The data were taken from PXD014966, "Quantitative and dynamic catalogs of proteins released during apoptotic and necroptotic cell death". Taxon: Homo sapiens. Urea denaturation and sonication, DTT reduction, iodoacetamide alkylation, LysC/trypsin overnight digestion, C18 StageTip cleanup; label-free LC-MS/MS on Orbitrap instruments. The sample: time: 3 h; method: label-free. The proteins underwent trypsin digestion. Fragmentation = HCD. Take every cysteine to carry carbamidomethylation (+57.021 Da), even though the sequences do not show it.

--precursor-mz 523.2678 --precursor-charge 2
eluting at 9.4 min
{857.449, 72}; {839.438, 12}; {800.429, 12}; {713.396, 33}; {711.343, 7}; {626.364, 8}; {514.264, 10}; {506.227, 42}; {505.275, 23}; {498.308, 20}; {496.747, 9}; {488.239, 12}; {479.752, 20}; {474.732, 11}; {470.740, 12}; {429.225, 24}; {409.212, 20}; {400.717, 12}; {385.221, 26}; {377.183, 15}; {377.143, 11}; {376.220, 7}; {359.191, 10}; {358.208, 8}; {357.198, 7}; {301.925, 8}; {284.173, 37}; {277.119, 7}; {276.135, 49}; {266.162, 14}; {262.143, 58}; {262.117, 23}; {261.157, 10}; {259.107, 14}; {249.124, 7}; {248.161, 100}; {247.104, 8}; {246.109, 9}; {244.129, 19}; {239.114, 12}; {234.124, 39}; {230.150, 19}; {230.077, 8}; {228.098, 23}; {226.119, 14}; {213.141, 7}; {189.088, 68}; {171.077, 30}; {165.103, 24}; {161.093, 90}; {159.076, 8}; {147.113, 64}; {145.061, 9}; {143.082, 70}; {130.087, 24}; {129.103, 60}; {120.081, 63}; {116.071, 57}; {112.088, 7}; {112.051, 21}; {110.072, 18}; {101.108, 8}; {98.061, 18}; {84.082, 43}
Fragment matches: K-NH3 immonium at 84.082, K immonium at 101.108, H immonium at 110.072, y1-H2O at 129.103, y1-NH3 at 130.087, y1 at 147.113, a2 at 161.093, b2-H2O at 171.077, b2 at 189.088, b3-H2O at 228.098, b3 at 246.109, y2-H2O at 266.162, y2 at 284.173, y6 2+ at 357.198, y3 at 385.221, y7 2+ at 400.717, y8 2+ at 429.225, y9 2+ at 479.752, y4 at 498.308, precursor-H2O 2+ at 514.264, y5 at 626.364, y6 at 713.396, y7 at 800.429, y8-H2O at 839.438, y8 at 857.449
Rank 1: STGSSQLTHK - 99%
PTMs: none
Formula: C42H72N14O17
Theoretical neutral mass: 1044.5200 Da
Explained intensity: 46%
Precursor neutral mass: 1044.521 Da